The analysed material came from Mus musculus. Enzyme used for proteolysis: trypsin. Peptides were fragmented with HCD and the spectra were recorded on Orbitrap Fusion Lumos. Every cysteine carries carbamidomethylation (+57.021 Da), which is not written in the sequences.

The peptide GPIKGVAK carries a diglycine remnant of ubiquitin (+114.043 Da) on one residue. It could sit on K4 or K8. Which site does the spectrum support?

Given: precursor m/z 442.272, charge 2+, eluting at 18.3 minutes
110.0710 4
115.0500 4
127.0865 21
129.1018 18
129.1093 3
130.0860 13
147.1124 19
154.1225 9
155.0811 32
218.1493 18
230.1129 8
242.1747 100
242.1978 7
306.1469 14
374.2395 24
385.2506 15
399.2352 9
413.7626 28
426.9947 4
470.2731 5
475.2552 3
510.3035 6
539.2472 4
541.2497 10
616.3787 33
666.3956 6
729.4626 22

The answer is K4, corresponding to GPIK[GG]GVAK. Take y1 at 147.1124, y2 at 218.1493 and y4 at 374.2395: this evidence fits K4 and not K8.

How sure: 0.99
Fragment matches: y5 (616.3787), b2 (155.0811), y7(2+) (413.7626), y4 (374.2395), y6 (729.4626), a2 (127.0865), y1 (147.1124), y1-H2O (129.1018), y2 (218.1493), y1-NH3 (130.0860), int(K[GG]GV) (399.2352), b4 (510.3035), b6 (666.3956), int(K[GG]GVA) (470.2731)